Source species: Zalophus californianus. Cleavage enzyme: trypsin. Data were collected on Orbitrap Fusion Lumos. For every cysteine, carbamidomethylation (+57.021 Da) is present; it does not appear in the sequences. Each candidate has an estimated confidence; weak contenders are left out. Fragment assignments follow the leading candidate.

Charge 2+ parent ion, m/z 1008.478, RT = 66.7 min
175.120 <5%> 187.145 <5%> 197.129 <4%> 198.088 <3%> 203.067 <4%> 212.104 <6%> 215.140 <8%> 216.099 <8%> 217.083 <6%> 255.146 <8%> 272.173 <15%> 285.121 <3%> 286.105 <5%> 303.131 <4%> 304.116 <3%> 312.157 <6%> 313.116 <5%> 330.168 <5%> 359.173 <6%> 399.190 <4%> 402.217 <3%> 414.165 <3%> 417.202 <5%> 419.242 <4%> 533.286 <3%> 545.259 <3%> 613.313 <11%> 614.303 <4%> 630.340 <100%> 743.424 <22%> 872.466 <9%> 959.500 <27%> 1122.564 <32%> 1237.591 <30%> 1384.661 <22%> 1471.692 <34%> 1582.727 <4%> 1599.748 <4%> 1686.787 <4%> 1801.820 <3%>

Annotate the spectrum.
{"175.120": "y1 +R", "272.173": "y2 +P", "419.242": "y3 +F", "533.286": "y4 +N", "630.340": "y5 +P", "743.424": "y6 +I", "872.466": "y7 +E", "959.500": "y8 +S", "1122.564": "y9 +Y", "1237.591": "y10 +D", "1384.661": "y11 +F", "1471.692": "y12 +S", "1599.748": "y13 +Q", "1686.787": "y14 +S", "1801.820": "y15 +D", "215.140": "b2 +LT", "330.168": "b3 +D", "417.202": "b4 +S", "545.259": "b5 +Q", "255.146": "y2-NH3", "402.217": "y3-NH3", "613.313": "y5-NH3", "1582.727": "y13-NH3", "197.129": "b2-H2O", "312.157": "b3-H2O", "399.190": "b4-H2O", "187.145": "a2", "198.088": "internal SQ-H2O", "203.067": "internal DS", "212.104": "internal PN", "216.099": "internal SQ", "217.083": "internal TD", "285.121": "internal SQS-H2O", "286.105": "internal TDS-H2O", "303.131": "internal SQS", "304.116": "internal TDS", "359.173": "internal PNF"}

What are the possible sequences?
1) LTDSQSFDYSEIPNFPR | 99%

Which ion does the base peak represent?
The peak at m/z 630.340 comes from y5, that is, the last 5 residues (PNFPR), charge 1+.